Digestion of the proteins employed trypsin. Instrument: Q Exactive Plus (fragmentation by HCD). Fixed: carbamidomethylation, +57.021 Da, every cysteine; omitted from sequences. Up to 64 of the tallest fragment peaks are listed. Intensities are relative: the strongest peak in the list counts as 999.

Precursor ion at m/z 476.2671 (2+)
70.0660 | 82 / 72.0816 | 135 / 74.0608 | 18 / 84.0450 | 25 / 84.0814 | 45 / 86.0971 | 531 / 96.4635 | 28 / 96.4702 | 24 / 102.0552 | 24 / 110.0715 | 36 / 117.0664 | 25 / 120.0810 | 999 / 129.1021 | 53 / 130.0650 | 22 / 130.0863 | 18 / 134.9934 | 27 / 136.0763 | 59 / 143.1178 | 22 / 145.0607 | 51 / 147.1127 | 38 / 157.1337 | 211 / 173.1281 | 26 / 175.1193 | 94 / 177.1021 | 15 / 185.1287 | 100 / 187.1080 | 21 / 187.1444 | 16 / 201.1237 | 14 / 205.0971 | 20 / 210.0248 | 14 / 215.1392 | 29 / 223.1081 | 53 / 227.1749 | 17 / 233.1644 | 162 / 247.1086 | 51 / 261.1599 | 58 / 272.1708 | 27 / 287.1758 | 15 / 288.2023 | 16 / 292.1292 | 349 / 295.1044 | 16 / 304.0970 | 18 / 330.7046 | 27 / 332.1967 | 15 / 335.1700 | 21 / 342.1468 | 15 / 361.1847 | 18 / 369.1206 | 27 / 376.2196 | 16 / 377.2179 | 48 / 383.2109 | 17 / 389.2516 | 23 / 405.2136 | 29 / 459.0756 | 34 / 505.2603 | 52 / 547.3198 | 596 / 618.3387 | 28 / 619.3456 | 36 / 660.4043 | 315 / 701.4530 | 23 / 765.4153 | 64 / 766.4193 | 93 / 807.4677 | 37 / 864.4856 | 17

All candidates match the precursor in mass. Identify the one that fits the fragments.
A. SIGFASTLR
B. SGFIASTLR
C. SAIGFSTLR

Choice B, SGFIASTLR. Matching the b and y ions to the spectrum gives 7 for A, 11 for B and 4 for C.

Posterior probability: 0.99
Assignments: imm. T (74.0608), imm. L/I (86.0971), a(2)+ (117.0664), imm. F (120.0810), b(2)+ (145.0607), internal IA-CO (157.1337), y(1)+ (175.1193), internal GF-CO (177.1021), internal IA (185.1287), internal TL-CO (187.1444), internal GF (205.0971), internal TL (215.1392), internal FI-CO (233.1644), internal FI (261.1599), y(2)+ (288.2023), b(3)+ (292.1292), y(6)++ (330.7046), internal FIA (332.1967), a(4)+ (377.2179), y(3)+ (389.2516), b(4)+ (405.2136), y(5)+ (547.3198), y(6)+ (660.4043), y(7)+ (807.4677), y(8)+ (864.4856)